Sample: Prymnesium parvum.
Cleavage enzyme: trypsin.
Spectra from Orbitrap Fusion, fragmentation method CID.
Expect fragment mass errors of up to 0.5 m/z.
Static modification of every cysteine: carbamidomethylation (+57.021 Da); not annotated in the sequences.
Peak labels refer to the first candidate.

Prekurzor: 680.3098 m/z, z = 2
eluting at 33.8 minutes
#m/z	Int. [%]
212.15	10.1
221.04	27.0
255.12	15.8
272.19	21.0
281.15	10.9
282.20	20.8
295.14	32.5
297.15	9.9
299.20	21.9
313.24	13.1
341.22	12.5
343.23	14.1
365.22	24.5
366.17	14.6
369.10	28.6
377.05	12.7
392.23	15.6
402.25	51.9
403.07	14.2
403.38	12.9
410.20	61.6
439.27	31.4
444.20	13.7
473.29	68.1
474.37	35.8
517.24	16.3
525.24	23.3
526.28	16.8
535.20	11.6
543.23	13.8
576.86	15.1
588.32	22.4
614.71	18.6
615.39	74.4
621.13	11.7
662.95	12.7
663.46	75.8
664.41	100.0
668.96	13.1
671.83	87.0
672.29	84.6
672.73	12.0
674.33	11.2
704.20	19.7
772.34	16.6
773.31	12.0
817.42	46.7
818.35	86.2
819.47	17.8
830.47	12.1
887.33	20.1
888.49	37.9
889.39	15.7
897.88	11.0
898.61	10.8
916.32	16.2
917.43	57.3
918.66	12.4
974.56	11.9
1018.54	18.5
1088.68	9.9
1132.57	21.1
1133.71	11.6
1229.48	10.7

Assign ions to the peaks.
402.25 → y4
473.29 → y5
588.32 → y6
295.14 → y6++
817.42 → y8
916.32 → y9
343.23 → b3
444.20 → b4
543.23 → b5
772.34 → b7
887.33 → b8
525.24 → b5-H2O
672.29 → p-NH3++
403.07 → y4 13C

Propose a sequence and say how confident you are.
MPNTVNDDAPTGK (confidence 99%)